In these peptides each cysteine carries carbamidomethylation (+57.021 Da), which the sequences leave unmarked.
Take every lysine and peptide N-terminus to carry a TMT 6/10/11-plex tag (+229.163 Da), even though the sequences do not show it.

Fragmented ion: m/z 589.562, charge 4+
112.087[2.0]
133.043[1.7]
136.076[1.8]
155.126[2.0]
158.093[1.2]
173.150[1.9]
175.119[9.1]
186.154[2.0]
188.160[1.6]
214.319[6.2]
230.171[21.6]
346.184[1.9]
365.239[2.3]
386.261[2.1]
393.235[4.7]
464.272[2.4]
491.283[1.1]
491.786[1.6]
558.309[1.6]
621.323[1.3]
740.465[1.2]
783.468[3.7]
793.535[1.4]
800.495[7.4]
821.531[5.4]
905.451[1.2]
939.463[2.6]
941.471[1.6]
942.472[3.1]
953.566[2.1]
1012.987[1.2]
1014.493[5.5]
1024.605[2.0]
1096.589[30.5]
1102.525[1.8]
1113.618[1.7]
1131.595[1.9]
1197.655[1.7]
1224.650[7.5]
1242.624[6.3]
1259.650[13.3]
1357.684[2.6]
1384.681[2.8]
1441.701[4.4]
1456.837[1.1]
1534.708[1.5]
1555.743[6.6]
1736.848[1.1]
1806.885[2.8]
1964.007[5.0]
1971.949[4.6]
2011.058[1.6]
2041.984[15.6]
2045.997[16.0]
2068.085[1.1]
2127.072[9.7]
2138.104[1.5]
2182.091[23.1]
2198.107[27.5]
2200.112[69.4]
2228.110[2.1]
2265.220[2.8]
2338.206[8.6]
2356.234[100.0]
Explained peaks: 112.087: Imm-R-NH3; 133.043: Imm-C(cam); 136.076: Imm-Y; 158.093: y1-NH3; 175.119: y1; 230.171: tag ion; 346.184: y3; 365.239: a1; 393.235: b1; 464.272: b2; 491.283: b4++; 783.468: y5-NH3; 793.535: a3; 800.495: y5; 821.531: b3; 1096.589: b5; 1131.595: y8; 1224.650: b6; 1242.624: y9-NH3; 1259.650: y9; 1384.681: b7; 1441.701: b8; 1534.708: y11; 1555.743: b9
Putative peptide: YAKCDQCGNPKGNR, almost certain
Backbone bonds with an ion: 11 of 13 | Protein match: tRNA-dihydrouridine(16/17) synthase [NAD(P)(+)]-like (DUS1L, Q6P1R4)

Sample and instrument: Organism: Homo sapiens. Sample details: strain: iPSC line with NKX2-1 GFP and SFTPC tdTomato reporters; material: iPSC-derived alveolar epithelial type 2 cells; genotype: doxycycline-inducible KRAS G12D in AAVS1; extract: whole proteome; tmt mix: doxycycline vs vehicle. The proteins had been digested by trypsin. Instrument = Q Exactive HF-X. Fragment peaks have been charge-reduced to 1+ wherever their charge could be determined.